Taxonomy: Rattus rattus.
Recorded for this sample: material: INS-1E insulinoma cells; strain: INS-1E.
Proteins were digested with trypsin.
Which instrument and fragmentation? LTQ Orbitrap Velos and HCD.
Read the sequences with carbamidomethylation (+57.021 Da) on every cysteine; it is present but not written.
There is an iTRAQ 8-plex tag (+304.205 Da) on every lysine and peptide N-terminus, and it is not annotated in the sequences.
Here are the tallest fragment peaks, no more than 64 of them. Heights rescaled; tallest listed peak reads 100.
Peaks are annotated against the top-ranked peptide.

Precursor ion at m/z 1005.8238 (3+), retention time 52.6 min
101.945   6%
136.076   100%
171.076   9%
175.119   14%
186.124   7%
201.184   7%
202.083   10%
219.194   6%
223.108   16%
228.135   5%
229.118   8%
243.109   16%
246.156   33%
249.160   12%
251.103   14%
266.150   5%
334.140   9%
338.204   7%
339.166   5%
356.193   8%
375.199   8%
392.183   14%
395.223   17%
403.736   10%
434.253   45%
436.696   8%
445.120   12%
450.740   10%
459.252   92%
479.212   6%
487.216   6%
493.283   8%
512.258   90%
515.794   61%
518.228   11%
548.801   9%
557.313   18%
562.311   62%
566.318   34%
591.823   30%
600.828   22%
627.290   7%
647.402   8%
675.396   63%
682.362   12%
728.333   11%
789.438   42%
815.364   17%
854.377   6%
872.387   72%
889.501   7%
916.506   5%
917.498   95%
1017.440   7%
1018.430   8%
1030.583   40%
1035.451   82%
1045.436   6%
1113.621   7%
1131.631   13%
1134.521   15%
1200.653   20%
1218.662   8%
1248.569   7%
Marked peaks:
* 175.12 = y1 +R
* 246.16 = y2 +A
* 375.20 = y3 +E
* 512.26 = y4 +H
* 627.29 = y5 +D
* 728.33 = y6 +T
* 815.36 = y7 +S
* 872.39 = y8 +G
* 436.70 = y8^2+
* 1035.45 = y9 +Y
* 518.23 = y9^2+
* 1134.52 = y10 +V
* 1248.57 = y11 +N
* 434.25 = b1 +E
* 562.31 = b2 +Q
* 675.40 = b3 +I
* 789.44 = b4 +N
* 917.50 = b5 +Q
* 1030.58 = b6 +L
* 1131.63 = b7 +T
* 1218.66 = b8 +S
* 854.38 = y8-H2O
* 1017.44 = y9-H2O
* 1018.43 = y9-NH3
* 1113.62 = b7-H2O
* 1200.65 = b8-H2O
* 647.40 = a3
* 889.50 = a5
* 202.08 = int SN
* 223.11 = int SY-CO
* 228.14 = int IN
* 229.12 = int ID
* 243.11 = int NQ
* 251.10 = int SY
* 356.19 = int QIN
* 392.18 = int YID
* 479.21 = int SYID
* 136.08 = imm Y
Best candidate: EQINQLTSYIDASNVYGSTDHEAR (0.99)
PTMs: only the fixed ones | Chemical formula: C121[13C]7H199N36[15N]O47 | Monoisotopic mass: 3014.4524 Da | Matched intensity: 70% | Bond coverage: 19 of 23 | Protein match: Peroxidasin (Pxdn, A0A0G2JWB6) | Position in protein: 898-921 | Precursor neutral mass: 3014.450 Da | Order not fixed by the main ion series: Y9-S13